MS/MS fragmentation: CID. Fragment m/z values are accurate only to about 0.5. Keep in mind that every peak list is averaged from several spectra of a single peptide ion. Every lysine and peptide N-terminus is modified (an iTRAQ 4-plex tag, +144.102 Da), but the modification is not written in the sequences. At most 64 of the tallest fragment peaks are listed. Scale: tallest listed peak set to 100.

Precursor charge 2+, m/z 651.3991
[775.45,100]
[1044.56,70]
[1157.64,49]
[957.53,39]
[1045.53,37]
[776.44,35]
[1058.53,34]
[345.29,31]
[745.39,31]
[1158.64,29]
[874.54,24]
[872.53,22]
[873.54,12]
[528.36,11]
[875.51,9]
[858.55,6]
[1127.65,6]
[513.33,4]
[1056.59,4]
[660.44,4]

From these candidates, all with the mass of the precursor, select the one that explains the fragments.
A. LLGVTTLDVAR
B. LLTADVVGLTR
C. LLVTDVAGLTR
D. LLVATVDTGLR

Result: A, LLGVTTLDVAR. How many b and y ions match? 7 for A, 2 for B, 2 for C and 5 for D.

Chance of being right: 99%
Fragment annotation: 775.45 [y7], 1044.56 [y10], 957.53 [b8], 1045.53 [y10 isotope], 776.44 [y7 isotope], 345.29 [y3], 874.54 [y8], 875.51 [y8 isotope], 1127.65 [b10], 1056.59 [b9]